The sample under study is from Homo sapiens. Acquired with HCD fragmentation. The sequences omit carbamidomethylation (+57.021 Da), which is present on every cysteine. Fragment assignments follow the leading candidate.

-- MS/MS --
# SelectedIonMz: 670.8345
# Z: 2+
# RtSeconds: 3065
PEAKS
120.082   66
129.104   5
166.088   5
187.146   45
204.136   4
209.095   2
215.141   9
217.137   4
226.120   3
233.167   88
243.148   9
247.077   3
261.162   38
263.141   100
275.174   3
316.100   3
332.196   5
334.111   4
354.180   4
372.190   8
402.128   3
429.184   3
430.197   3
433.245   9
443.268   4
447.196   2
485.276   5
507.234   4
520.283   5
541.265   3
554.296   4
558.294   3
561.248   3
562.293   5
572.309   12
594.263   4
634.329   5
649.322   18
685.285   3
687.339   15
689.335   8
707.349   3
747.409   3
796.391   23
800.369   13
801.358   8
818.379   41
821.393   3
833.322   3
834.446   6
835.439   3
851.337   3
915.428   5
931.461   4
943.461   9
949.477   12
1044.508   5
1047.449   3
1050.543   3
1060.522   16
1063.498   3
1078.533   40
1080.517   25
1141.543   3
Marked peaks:
263.141 → y2+
233.167 → a2+
120.082 → immonium F
1078.533 → b9+
261.162 → b2+
1080.517 → y9+
1060.522 → b9-H2O+
949.477 → b8+
243.148 → b2-H2O+
689.335 → b6-H2O+
372.190 → int(NKE)
834.446 → y7+
166.088 → y1+
634.329 → y5+
485.276 → int(LNKE)
520.283 → y4+
594.263 → b5+
443.268 → int(SLNK)
334.111 → int(MDS)
354.180 → int(NKE-H2O)
507.234 → b4+
1050.543 → a9+
821.393 → b7+
747.409 → y6+
316.100 → int(MDS-H2O)
430.197 → int(DSLN)
1063.498 → y9-NH3+
247.077 → int(MD)
707.349 → b6+
447.196 → int(IMDS)
Peptide matches:
1) FIMDSLNKEPF (99%)
Monoisotopic mass: 1339.6482 Da | Precursor mass error: +4.6 ppm | Explained intensity: 63% | Cleavages seen: 8 of 10 | Protein: Intraflagellar transport protein 81 homolog (IFT81, Q8WYA0) | Protein's organism: Homo sapiens | Residues whose order the peaks leave open: F1-I2, M3-D4